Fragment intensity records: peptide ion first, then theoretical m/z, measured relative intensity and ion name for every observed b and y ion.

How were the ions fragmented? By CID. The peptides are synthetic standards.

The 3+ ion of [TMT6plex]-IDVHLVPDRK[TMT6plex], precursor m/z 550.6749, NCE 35
188.642 23 y1(2+)
266.692 337 y2(2+)
343.254 81 b1
347.708 488 b4(2+)
372.732 105 y4(2+)
376.276 256 y1
404.250 290 b5(2+)
422.266 81 y5(2+)
453.784 93 b6(2+)
458.281 604 b2
478.808 58 y6(2+)
502.311 46 b7(2+)
532.377 290 y2
557.350 186 b3
559.824 23 b8(2+)
596.872 999 y8(2+)
637.875 105 b9(2+)
647.404 430 y3
654.385 302 y9(2+)
694.409 151 b4
744.457 186 y4
807.493 105 b5
843.525 70 y5
906.561 128 b6
956.609 46 y6
1118.641 105 b8

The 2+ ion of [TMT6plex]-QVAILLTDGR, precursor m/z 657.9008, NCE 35
232.140 689 y2
347.167 30 y3
358.229 320 b1
429.756 80 y8(2+)
448.215 40 y4
457.297 230 b2
528.334 270 b3
561.299 90 y5
641.418 400 b4
674.383 140 y6
754.502 380 b5
787.467 120 y7
858.504 320 y8
867.586 260 b6
957.573 350 y9
968.634 100 b7
1083.661 999 b8
1140.683 40 b9

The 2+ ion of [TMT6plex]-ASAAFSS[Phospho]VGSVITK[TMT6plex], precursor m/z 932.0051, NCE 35
301.207 50 b1
376.276 699 y1
388.239 70 b2
459.276 160 b3
477.323 210 y2
530.314 240 b4
550.302 20 y8(2+)
590.407 220 y3
593.818 10 y9(2+)
667.352 30 y10(2+)
677.382 999 b5
689.476 200 y4
702.870 190 y11(2+)
738.389 30 y12(2+)
764.414 150 b6
776.508 519 y5
781.905 40 y13(2+)
833.529 829 y6
932.598 30 y7
1030.481 20 b8
1087.502 50 b9
1099.596 50 y8
1174.534 60 b10
1186.628 40 y9
1273.603 20 b11
1333.697 40 y10
1386.687 80 b12
1404.734 50 y11
1475.771 20 y12
1487.734 40 b13
1562.803 20 y13

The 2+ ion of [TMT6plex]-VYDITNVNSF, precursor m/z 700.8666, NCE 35
253.118 91 y2
329.239 18 b1
367.161 291 y3
466.230 55 y4
492.302 36 b2
580.273 91 y5
607.329 55 b3
681.320 145 y6
720.413 291 b4
821.461 200 b5
935.504 327 b6
1034.572 999 b7
1148.615 236 b8

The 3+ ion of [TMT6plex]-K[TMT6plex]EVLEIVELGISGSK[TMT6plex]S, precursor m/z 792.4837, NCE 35
408.273 13 b3(2+)
463.308 66 y2
464.815 26 b4(2+)
489.295 13 y8(2+)
529.337 145 b5(2+)
550.340 92 y3
585.879 197 b6(2+)
587.428 39 b1
607.361 368 y4
635.413 342 b7(2+)
659.893 13 y11(2+)
694.393 460 y5
699.934 828 b8(2+)
716.471 26 b2
724.414 26 y12(2+)
756.476 999 b9(2+)
780.956 39 y13(2+)
784.987 66 b10(2+)
807.477 131 y6
841.529 315 b11(2+)
864.499 315 y7
885.045 828 b12(2+)
913.556 131 b13(2+)
928.623 26 b4
957.072 105 b14(2+)
977.583 79 y8
1057.666 26 b5
1106.625 53 y9
1170.750 13 b6
1205.694 26 y10
1269.818 26 b7
1398.861 13 b8

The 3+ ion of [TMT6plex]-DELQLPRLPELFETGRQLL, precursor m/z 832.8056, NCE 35
345.197 160 b1
408.732 10 y7(2+)
474.240 190 b2
529.346 30 y4
541.314 410 b7(2+)
586.367 40 y5
587.324 150 b3
597.856 90 b8(2+)
603.330 10 y10(2+)
646.382 30 b9(2+)
651.856 10 y11(2+)
687.415 490 y6
710.904 719 b10(2+)
715.382 649 b4
767.446 330 b11(2+)
786.449 20 y13(2+)
816.457 100 y7
840.980 270 b12(2+)
891.517 320 y15(2+)
905.501 999 b13(2+)
925.519 20 b6
956.025 190 b14(2+)
963.526 190 y8
984.536 140 b15(2+)
1012.089 589 y17(2+)
1062.586 90 b16(2+)
1076.610 879 y9
1081.620 40 b7
1126.615 50 b17(2+)
1194.704 10 b8
1205.652 30 y10
1302.705 340 y11
1415.789 110 y12
1420.800 10 b10

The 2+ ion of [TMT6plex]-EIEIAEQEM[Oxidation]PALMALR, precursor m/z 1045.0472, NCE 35
359.213 400 b1
472.297 266 b2
490.281 133 y4
601.339 999 b3
603.365 133 y5
714.424 799 b4
771.455 733 y7
785.461 599 b5
914.503 799 b6
918.490 266 y8
1171.604 666 b8
1175.591 266 y10
1304.634 200 y11
1318.640 333 b9
1375.671 333 y12
1488.755 200 y13
1599.814 67 b12
1617.797 133 y14
1730.854 67 b13

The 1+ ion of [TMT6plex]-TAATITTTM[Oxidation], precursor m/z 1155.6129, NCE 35
331.218 10 b1
402.255 120 b2
469.196 20 y4
473.292 250 b3
574.340 529 b4
683.328 20 y6
687.424 999 b5
754.365 20 y7
788.472 809 b6
825.402 20 y8
889.519 519 b7
990.567 899 b8